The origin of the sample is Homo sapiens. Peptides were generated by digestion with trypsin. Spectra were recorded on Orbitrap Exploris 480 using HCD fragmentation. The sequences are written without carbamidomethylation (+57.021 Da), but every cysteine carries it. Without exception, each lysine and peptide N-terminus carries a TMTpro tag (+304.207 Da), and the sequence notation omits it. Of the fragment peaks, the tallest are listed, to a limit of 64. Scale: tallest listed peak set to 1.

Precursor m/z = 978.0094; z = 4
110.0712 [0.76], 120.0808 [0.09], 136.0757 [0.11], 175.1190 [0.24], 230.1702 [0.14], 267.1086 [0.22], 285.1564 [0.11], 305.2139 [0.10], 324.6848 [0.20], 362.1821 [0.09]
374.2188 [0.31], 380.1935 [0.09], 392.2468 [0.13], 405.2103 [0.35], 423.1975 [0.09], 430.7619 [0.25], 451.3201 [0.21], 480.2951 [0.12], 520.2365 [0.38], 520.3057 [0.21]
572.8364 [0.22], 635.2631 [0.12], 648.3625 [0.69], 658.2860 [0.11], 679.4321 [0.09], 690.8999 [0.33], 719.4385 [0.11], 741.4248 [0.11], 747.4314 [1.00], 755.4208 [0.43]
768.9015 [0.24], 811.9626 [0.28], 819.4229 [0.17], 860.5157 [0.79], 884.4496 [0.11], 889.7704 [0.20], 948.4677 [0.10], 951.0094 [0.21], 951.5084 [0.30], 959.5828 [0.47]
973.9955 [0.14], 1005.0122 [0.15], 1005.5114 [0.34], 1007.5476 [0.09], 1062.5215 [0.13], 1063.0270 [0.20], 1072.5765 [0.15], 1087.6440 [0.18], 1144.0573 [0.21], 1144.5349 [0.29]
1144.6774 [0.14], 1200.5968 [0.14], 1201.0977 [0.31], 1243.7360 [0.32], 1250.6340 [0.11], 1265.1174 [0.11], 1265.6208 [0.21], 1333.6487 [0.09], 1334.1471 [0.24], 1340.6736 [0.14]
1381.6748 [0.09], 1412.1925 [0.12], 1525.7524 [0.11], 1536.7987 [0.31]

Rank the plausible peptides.
SQQVIVQGVHELYDLEETPVSWKDDTER 0.99

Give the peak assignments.
b4 = 747.43, b5 = 860.52, immonium H = 110.07, b3 = 648.36, b6 = 959.58, b11++ = 755.42, y4 = 520.24, y3 = 405.21, y14++ 13C = 1005.51, b10++ = 690.90, b9 = 1243.74, y17++ 13C = 1201.10, y10 = 1536.80, b14++ 13C = 951.51, b12++ = 811.96, y19++ 13C = 1334.15, y10++ = 768.90, y1 = 175.12, internal HE = 267.11, y16++ = 1144.06, b14++ = 951.01, y18++ 13C = 1265.62, b2 = 520.31, y15++ 13C = 1063.03, b7 = 1087.64, y11++ = 819.42, y14++ = 1005.01, y17++ = 1200.60, y8 = 1340.67, b1 = 392.25, y15++ = 1062.52, y5 = 635.26, immonium Y = 136.08, internal VQG = 285.16, a4 = 719.44, y18++ = 1265.12, y13++ = 948.47, whole tag = 305.21, internal HEL = 380.19, b15++ = 1007.55, internal GVHE = 423.20, y19++ = 1333.65, internal HEL-H2O = 362.18

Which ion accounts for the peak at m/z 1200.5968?
m/z 1200.5968, ion y17++, the last 17 residues (LYDLEETPVSWKDDTER), charge 2+.

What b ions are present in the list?
b1, b2, b3, b4, b5, b6, b7, b9, b10, b11, b12, b14 and b15.

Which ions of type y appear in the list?
y1, y3, y4, y5, y8, y10, y11, y13, y14, y15, y16, y17, y18 and y19.

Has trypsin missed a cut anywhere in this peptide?
After K23; 1 in total.